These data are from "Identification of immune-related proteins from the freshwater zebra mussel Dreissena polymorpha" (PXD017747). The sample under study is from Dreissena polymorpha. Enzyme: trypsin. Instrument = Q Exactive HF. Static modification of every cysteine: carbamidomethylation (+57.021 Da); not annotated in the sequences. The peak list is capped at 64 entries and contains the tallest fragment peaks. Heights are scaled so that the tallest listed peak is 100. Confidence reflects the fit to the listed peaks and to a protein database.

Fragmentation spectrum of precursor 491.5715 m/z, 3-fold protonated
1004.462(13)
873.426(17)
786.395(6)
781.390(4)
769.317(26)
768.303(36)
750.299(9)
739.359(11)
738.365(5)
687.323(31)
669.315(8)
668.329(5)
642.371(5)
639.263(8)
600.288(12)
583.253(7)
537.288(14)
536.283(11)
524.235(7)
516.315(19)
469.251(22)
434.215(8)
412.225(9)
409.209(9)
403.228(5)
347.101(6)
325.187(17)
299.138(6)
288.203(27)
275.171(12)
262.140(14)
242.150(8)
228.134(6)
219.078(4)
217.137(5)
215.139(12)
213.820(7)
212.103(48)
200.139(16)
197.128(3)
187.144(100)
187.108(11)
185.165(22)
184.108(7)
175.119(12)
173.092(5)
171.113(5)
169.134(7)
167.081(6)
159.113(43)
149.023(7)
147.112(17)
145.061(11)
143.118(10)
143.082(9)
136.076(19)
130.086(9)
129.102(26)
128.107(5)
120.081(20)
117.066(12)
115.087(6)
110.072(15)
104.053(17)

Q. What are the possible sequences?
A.
1) GSPNIMSVSMGHGAK: firm, 99%

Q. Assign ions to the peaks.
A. y1 = 147.112, y3 = 275.171, y4 = 412.225, y5 = 469.251, b2 = 145.061, b6 = 600.288, b7 = 687.323, b8 = 786.395, b9 = 873.426, b10 = 1004.462, y1-H2O = 129.102, y1-NH3 = 130.086, y2-H2O = 200.139, b6-NH3 = 583.253, b7-H2O = 669.315, a2 = 117.066, SPN internal = 299.138, PNI internal = 325.187, immonium M = 104.053, immonium H = 110.072

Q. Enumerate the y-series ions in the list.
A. y1, y3, y4 and y5.

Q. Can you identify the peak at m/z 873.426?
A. For m/z 873.426, the assignment is b9: the first 9 residues (GSPNIMSVS), charge 1+.

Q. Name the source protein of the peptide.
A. Peptidase M20 dimerisation domain-containing protein (DPMN_000796, A0A9D4RS62), residues 366 to 380.

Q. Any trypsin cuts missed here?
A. Missed sites: 0.